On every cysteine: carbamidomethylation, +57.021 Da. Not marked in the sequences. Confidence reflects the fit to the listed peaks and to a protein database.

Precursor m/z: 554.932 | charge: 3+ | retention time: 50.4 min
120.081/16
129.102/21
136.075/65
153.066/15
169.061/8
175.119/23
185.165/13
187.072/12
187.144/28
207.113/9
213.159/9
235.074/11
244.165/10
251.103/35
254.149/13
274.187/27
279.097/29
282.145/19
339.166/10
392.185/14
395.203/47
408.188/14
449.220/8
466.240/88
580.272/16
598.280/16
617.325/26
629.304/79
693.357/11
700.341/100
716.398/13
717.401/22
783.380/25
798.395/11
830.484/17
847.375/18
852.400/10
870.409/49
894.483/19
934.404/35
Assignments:
m/z 175.119: y1
m/z 395.203: y3
m/z 466.240: y4
m/z 629.304: y5
m/z 700.341: y6
m/z 847.375: y7
m/z 934.404: y8
m/z 187.072: b2
m/z 783.380: y7-CH4SO
m/z 870.409: y8-CH4SO
m/z 169.061: b2-H2O
m/z 282.145: b3-H2O
m/z 339.166: b4-H2O
m/z 598.280: b7-H2O
m/z 798.395: b9-H2O
m/z 235.074: int(SM(ox))
m/z 136.075: imm(Y)
Interpretation: EGLGSATLSM(ox)AYAGYR, probability 99%
Modifications: oxidation on M10 | Calculated monoisotopic mass: 1661.7719 Da | Explained intensity: 61% | Bond coverage: 8 of 15 | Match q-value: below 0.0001 | Protein: Malate dehydrogenase (SMACR_07106, A0A8S8ZPP0) | Protein's organism: Sordaria macrospora | Stretches of unproven order: E1-G2, L3-L8, G14-Y15

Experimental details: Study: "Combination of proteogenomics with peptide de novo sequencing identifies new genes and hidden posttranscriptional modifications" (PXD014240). Species sampled: Sordaria macrospora. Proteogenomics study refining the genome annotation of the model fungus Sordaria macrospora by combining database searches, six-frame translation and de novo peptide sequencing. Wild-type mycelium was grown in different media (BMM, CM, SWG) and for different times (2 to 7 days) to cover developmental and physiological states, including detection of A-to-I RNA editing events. Sample conditions: strain: R19027 (wild type); genotype: wild type; genome: PRJNA391581; material: mycelium; time: 7 days; medium: BMM liquid medium; method: trypsin digestion, pH 8. The digestion used trypsin.